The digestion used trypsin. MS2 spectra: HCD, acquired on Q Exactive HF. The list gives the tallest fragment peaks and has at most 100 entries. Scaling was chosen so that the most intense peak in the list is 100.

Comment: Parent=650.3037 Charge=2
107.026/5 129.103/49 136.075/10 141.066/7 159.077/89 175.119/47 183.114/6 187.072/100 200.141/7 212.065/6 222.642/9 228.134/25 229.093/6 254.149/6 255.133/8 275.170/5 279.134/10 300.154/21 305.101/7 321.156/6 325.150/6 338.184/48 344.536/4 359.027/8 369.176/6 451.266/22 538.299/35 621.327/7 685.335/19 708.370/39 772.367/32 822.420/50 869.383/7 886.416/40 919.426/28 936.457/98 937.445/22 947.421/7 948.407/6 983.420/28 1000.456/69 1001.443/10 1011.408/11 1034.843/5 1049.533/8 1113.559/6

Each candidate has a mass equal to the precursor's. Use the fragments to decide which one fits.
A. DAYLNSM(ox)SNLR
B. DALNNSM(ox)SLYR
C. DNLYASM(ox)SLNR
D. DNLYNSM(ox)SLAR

B, namely DALNNSM(ox)SLYR. The matched b and y ions number 2 for A, 10 for B, 1 for C and 1 for D.

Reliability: near certain, 99%
Peak labels: y1 (175.119), y2 (338.184), y3 (451.266), y4 (538.299), y5 (685.335), y6 (772.367), y7 (886.416), y8 (1000.456), b2 (187.072), b3 (300.154), y2-NH3 (321.156), y6-CH4SO (708.370), y7-NH3 (869.383), y8-CH4SO (936.457), y8-NH3 (983.420), y9-CH4SO (1049.533), a2 (159.077), int LN-CO (200.141), int LN (228.134), int NN (229.093), immonium Y (136.075)